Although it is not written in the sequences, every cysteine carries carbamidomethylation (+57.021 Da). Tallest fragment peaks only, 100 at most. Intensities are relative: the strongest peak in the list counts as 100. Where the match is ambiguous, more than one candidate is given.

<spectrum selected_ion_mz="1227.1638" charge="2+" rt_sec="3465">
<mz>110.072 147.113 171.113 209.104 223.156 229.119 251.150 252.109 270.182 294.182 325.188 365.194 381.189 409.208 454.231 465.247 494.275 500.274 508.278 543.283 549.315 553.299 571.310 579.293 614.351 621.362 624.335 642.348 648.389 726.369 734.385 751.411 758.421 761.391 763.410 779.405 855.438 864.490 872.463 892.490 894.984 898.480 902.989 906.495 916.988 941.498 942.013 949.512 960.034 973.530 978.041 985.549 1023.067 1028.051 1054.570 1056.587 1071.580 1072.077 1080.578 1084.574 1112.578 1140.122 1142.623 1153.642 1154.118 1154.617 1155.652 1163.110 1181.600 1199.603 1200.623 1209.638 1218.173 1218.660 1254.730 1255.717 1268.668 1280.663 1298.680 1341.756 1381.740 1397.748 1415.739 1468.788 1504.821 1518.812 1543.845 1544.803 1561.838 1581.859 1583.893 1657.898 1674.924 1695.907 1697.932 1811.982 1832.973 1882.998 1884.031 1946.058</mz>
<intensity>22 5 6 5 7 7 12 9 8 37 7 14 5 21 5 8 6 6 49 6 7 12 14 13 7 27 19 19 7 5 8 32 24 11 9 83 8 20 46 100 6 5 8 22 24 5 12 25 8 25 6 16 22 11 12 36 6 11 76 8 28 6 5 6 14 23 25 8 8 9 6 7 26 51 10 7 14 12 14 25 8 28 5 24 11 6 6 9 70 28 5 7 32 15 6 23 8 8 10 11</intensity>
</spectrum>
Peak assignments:
b9	892.490
b8	779.405
b21 2+	1080.578
y14	1561.838
precursor-NH3 2+	1218.660
y4	508.278
y7	872.463
y2	294.182
y9	1056.587
y15	1674.924
a8	751.411
b16	1581.859
b14	1397.748
b11	1112.578
y5	621.362
b10	949.512
b19 2+	973.530
y12	1341.756
y10	1155.652
b15	1468.788
y6	758.421
b18 2+	916.988
y16	1811.982
b22 2+ isotope	1154.617
immonium H	110.072
b20 2+	1023.067
y16 2+	906.495
y3	409.208
a9	864.490
b7-H2O	624.335
b7	642.348
y8	985.549
b17	1695.907
b6	571.310
INH internal	365.194
b22 2+	1154.118
b13	1298.680
HL internal	251.150
b6-H2O	553.299
b13-H2O	1280.663
y17 2+	942.013
b8-H2O	761.391
y19 2+	1028.051
b21-H2O 2+ isotope	1072.077
y13	1504.821
b19	1946.058
y11	1254.730
y14-NH3	1544.803
b12	1199.603
NH internal	252.109
b12-H2O	1181.600
HIVD internal	465.247
b18	1832.973
a11	1084.574
y7-NH3	855.438
b3	270.182
a7	614.351
y15-NH3	1657.898
VE internal	229.119
HL-CO internal	223.156
b5	500.274
b2	171.113
b21-H2O 2+	1071.580
AH internal	209.104
y1	147.113
TAAH internal	381.189
Peptide: GLVETAAHLGYSVVAINHIVDFK
Conf.: 0.99
Chemical formula: C113H177N29O32; Calculated monoisotopic mass: 2452.3114 Da; Precursor error: +0.7 ppm; Measured neutral mass: 2452.313 Da; Order not fixed by the main ion series: G1-L2

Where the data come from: The sample originates from Homo sapiens. The protein sample was treated with trypsin for digestion. These are HCD spectra.